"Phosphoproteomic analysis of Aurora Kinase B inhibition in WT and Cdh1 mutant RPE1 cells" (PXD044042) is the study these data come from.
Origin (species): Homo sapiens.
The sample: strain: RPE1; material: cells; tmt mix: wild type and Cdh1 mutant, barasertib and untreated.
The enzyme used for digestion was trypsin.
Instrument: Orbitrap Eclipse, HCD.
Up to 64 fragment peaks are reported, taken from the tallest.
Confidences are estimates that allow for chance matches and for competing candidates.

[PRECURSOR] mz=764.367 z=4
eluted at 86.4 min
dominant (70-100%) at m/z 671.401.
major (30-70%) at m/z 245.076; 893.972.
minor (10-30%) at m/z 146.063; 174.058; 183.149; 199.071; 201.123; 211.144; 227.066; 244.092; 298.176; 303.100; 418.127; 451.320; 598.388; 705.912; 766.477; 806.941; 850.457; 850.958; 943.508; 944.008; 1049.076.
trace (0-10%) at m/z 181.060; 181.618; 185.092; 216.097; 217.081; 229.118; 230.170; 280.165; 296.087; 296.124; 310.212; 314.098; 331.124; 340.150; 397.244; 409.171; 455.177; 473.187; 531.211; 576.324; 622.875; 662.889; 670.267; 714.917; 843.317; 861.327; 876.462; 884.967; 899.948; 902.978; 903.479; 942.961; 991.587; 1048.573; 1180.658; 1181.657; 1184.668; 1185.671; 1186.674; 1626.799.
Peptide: (+42.01)-MEDLDQSPLVSSSDS(+79.97)PPRPQPAFK(+304.21) (moderate); or (+42.01)-MEDLDQSPLVSSS(+79.97)DSPPRPQPAFK(+304.21) (very low)
Positional isomers that this scan does not fully resolve.
Protein match: Reticulon-4 (RTN4, Q9NQC3)
Measured neutral mass: 3053.439 Da
Identified fragments, assuming the first: a1 at 146.063; b1 at 174.058; PL-CO internal at 183.149; SP internal at 185.092; DL-CO internal at 201.123; PL internal at 211.144; QS internal at 216.097; ED-CO internal at 217.081; ED-H2O internal at 227.066; DL internal at 229.118; DQ internal at 244.092; ED internal at 245.076; SPL-H2O internal at 280.165; SPL internal at 298.176; b2 at 303.100; PLV internal at 310.212; DQS internal at 331.124; SPLV internal at 397.244; b3 at 418.127; y1 at 451.320; EDLD internal at 473.187; b4 at 531.211; PPRPQ internal at 576.324; y2 at 598.388; y8++ at 622.875; y9-NH3++ at 662.889; y9++ at 671.401; y10-H3PO4++ at 705.912; y4 at 766.477; y12-H3PO4++ at 806.941; b7-H2O at 843.317; y13-H3PO4++ at 850.457; y13-H3PO4++ isotope at 850.958; b7 at 861.327; y14-H3PO4++ at 893.972; y14++ at 942.961; y15-H3PO4++ at 943.508; y15-H3PO4++ isotope at 944.008; y6 at 991.587; y17-H3PO4++ at 1048.573; y17-H3PO4++ isotope at 1049.076